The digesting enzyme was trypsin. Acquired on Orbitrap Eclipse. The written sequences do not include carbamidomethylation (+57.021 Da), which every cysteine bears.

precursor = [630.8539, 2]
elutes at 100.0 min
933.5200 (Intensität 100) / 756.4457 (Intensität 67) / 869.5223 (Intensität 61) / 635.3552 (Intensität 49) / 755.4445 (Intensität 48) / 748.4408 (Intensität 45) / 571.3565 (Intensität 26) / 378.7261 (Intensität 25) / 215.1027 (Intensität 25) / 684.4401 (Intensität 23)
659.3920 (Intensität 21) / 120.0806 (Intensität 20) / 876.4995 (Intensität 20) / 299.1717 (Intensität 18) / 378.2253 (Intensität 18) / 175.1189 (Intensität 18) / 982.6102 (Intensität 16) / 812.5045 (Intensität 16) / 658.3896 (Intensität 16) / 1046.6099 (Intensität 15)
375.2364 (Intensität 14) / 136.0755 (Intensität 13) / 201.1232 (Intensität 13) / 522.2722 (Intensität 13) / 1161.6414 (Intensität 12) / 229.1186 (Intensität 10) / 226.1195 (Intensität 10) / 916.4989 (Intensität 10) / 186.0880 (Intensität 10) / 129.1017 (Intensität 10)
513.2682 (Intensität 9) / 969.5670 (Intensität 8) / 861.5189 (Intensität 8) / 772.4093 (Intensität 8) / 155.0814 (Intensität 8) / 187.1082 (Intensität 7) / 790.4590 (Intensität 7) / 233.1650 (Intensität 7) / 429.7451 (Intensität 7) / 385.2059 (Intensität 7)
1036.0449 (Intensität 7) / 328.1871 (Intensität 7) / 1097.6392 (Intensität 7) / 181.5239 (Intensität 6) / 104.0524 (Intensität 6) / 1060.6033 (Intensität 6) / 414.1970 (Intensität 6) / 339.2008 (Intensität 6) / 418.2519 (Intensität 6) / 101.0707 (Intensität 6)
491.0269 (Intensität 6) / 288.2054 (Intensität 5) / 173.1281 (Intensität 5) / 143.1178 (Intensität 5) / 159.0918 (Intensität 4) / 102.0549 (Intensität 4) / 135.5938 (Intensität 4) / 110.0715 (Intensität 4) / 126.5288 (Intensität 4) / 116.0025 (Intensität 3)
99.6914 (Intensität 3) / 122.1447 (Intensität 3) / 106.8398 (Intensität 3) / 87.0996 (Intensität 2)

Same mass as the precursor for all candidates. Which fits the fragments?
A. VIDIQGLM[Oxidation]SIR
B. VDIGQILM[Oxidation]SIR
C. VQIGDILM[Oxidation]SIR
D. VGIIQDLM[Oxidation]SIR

VDIGQILM[Oxidation]SIR, option B.

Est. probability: 99%
Explained peaks:
* 101.07 = Q immonium
* 104.05 = M immonium
* 175.12 = y(1)
* 187.11 = a(2)
* 215.10 = b(2)
* 288.21 = y(2)
* 299.17 = IGQ internal
* 328.19 = b(3)
* 375.24 = y(3)
* 385.21 = b(4)
* 414.20 = DIGQ internal
* 429.75 = y(7)-H2O 2+
* 513.27 = b(5)
* 522.27 = y(4)
* 571.36 = y(5)-CH4SO
* 635.36 = y(5)
* 684.44 = y(6)-CH4SO
* 748.44 = y(6)
* 812.50 = y(7)-CH4SO
* 869.52 = y(8)-CH4SO
* 876.50 = y(7)
* 916.50 = y(8)-NH3
* 933.52 = y(8)
* 982.61 = y(9)-CH4SO
* 1046.61 = y(9)
* 1097.64 = y(10)-CH4SO
* 1161.64 = y(10)